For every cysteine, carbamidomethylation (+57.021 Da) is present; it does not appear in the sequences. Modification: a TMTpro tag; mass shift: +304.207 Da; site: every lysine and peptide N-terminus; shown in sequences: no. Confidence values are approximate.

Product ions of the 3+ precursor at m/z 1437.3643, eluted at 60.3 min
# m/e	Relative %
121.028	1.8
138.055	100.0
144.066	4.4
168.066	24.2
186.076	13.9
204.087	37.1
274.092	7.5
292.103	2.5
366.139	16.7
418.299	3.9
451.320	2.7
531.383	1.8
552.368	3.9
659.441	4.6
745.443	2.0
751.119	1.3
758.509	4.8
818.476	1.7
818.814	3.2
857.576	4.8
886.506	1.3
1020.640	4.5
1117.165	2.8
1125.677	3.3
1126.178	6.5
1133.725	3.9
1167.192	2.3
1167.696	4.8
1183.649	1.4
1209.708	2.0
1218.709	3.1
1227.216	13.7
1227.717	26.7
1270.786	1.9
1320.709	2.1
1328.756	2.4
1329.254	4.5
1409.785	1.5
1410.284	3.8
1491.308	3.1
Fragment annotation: 138.06 = HexNAc fragment, 204.09 = HexNAc, 1227.72 = Y1++ isotope, 168.07 = HexNAc-2H2O, 366.14 = HexHexNAc, 186.08 = HexNAc-H2O, 1227.22 = Y1++, 274.09 = NeuAc-H2O, 1126.18 = Y0++ isotope, 758.51 = b4, 857.58 = b5, 659.44 = b3, 1020.64 = b6, 1329.25 = Y2++ isotope, 144.07 = HexNAc fragment, 1133.73 = b7, 418.30 = b1, 552.37 = y2, 1410.28 = Y3++ isotope, 1125.68 = Y0++, 818.81 = Y1+++ isotope, 451.32 = y1, 292.10 = NeuAc, 1328.76 = Y2++, 1270.79 = b8, 531.38 = b2, 818.48 = Y1+++, 1409.79 = Y3++
First choice: LLQVVYLHSNNITK with an N-glycan of about 2060 Da, composition not settled [0.90]
Observed mass: 4309.071 Da

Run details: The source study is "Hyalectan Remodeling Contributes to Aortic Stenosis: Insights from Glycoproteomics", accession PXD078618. The origin of the sample is Homo sapiens. Glycoproteomic profiling of human aortic valve leaflets to study extracellular matrix and proteoglycan (hyalectan) remodeling in calcific aortic valve disease. Control valves from transplant donors were compared with noncalcified and calcified regions of diseased valves, multiplexed by TMTpro labelling with a pooled reference channel. Sample conditions: material: aortic valve leaflet; extract: guanidine HCl extract, glycopeptide enriched (HILIC-Z); multiplexed groups: control valve, noncalcified and calcified regions of diseased valve, pooled reference. The digesting enzyme was trypsin. Fragmentation: HCD; instrument: Orbitrap Ascend.